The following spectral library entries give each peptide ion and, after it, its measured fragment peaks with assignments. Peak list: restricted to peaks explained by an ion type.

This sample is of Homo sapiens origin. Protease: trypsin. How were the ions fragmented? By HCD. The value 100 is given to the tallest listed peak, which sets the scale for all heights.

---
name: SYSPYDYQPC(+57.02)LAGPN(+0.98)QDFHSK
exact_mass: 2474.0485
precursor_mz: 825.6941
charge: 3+
Mz: [110.072, 120.081, 129.102, 136.076, 157.097, 185.092, 223.108, 230.095, 233.128, 234.146, 251.102, 258.090, 261.123, 279.097, 292.129, 338.135, 371.171, 371.205, 376.150, 417.178, 442.212, 463.182, 487.226, 511.218, 515.733, 518.274, 539.211, 551.253, 598.250, 633.302, 667.272, 736.334, 742.329, 743.347, 761.358, 791.361, 791.856, 876.384, 881.893, 973.436, 986.377, 1013.437, 1030.459, 1069.470, 1101.494, 1112.986, 1113.483, 1214.576, 1471.663]
intensity: [7, 5, 5, 27, 5, 6, 100, 7, 8, 9, 54, 10, 5, 4, 7, 21, 5, 5, 23, 5, 5, 9, 15, 5, 22, 9, 7, 7, 5, 5, 26, 29, 5, 4, 9, 5, 7, 6, 4, 26, 5, 5, 56, 17, 34, 8, 13, 10, 38]
label: ["immonium H", "immonium F", "y1-H2O", "immonium Y", "internal-SP-CO", "internal-SP", "a2", "internal-PC(+57.02)-CO", "internal-PY-CO", "y2", "b2", "internal-PC(+57.02)", "internal-PY", "internal-YD", "internal-YQ", "b3", "internal-PC(+57.02)L", "y3", "internal-PYD", "b4-H2O", "internal-PC(+57.02)LA", "internal-SPYD", "y8²⁺", "internal-YSPY", "y9²⁺", "y4", "internal-PYDY", "y10²⁺", "b5", "y5", "internal-PYDYQ", "y13²⁺", "y19³⁺", "y6-H2O", "y6", "y14-H2O²⁺", "y14-NH3²⁺", "y7", "y15²⁺", "y8", "b8-H2O", "y9-NH3", "y9", "y18²⁺", "y10", "y19²⁺", "y19²⁺ isotope", "y11", "y13"]
Confidence: confident